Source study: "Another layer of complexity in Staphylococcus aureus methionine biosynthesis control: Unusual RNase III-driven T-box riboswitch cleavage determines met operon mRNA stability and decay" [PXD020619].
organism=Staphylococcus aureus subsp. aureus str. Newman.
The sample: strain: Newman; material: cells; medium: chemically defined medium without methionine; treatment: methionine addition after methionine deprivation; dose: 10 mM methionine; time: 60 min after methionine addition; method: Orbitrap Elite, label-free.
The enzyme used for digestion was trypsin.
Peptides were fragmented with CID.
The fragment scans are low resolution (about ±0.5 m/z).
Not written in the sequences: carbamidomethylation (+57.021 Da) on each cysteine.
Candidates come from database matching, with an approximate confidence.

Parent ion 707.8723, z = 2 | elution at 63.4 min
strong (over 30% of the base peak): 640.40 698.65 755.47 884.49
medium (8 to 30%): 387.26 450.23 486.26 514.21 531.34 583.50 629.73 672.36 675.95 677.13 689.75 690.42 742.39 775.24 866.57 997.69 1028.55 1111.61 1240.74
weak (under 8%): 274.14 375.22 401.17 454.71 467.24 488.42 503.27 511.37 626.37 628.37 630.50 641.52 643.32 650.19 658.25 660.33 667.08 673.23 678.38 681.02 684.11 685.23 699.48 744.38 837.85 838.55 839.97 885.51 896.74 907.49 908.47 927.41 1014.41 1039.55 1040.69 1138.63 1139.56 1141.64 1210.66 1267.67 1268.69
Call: VGM(+15.99)NIEDGPVLVR, 99%
Chemical formula: C60H103N17O20S
Explained intensity: 63%
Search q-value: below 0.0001
Protein: Zinc-containing alcohol dehydrogenase superfamily protein (NWMN_2272, A0A0H3KA68)
Residues: 146-158
Precursor neutral mass: 1413.730 Da
Fragment annotation: 274.14 -> y2 | 387.26 -> y3 | 401.17 -> b4-NH3 | 486.26 -> y4 | 503.27 -> a5 | 514.21 -> b5-NH3 | 531.34 -> b5 | 583.50 -> y5 | 629.73 -> y11^2+ | 640.40 -> y6 | 641.52 -> y6 M+1 | 643.32 -> b6-NH3 | 660.33 -> b6 | 698.65 -> p-H2O^2+ | 755.47 -> y7 | 775.24 -> b7 | 866.57 -> y8-H2O | 884.49 -> y8 | 885.51 -> y8 M+1 | 997.69 -> y9 | 1028.55 -> b10 | 1111.61 -> y10 | 1141.64 -> b11 | 1240.74 -> b12